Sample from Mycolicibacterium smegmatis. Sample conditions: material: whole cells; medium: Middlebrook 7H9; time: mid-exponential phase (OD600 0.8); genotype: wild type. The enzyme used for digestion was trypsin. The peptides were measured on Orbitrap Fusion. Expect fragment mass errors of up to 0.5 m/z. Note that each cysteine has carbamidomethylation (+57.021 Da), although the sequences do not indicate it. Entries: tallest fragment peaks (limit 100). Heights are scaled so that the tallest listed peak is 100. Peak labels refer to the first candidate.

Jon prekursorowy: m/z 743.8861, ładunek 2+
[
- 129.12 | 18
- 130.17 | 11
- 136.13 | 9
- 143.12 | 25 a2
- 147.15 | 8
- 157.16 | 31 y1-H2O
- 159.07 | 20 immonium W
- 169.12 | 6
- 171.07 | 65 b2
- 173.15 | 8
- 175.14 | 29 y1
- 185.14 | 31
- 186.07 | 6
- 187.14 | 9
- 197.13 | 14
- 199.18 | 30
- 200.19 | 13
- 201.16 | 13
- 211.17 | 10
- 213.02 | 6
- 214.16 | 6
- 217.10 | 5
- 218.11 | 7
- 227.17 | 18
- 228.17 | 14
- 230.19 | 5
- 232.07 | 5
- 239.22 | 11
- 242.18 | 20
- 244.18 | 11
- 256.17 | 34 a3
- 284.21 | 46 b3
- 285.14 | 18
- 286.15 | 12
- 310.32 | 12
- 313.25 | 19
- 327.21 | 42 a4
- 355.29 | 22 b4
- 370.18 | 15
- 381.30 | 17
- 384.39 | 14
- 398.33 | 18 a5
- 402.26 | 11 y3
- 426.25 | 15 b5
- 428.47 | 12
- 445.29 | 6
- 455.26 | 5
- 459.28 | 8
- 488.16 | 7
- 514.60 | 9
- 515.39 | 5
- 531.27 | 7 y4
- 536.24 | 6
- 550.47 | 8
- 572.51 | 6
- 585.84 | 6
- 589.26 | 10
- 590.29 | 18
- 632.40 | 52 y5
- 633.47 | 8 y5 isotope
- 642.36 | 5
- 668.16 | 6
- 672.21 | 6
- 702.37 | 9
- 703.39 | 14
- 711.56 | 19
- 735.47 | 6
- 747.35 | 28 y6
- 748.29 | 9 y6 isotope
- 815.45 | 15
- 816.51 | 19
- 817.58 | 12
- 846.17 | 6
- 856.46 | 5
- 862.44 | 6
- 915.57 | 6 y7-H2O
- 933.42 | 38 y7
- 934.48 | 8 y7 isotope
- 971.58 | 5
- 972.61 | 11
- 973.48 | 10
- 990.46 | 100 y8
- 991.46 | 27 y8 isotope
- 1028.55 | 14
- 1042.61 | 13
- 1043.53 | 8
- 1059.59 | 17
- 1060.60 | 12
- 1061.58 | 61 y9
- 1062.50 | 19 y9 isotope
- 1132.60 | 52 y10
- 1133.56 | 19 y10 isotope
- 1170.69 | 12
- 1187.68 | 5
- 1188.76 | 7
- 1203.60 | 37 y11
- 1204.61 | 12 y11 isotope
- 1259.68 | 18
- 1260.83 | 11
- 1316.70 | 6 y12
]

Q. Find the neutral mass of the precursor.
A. The calculation (m/z − 1.00728) × 2 returns 1485.758 Da.

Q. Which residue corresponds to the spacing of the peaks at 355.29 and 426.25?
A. It works out to 70.96, which fits alanine (A) (residue mass 71.04).

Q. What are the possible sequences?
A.
#1 VALAAAGWDTEVQR: confident

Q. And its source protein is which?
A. NAD(P)H nitroreductase acg (MSMEI_5108, I7G751), residues 72 to 85.

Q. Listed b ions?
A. b2, b3, b4 and b5.

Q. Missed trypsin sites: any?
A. Zero.

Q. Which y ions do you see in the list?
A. y1, y3, y4, y5, y6, y7, y8, y9, y10, y11 and y12.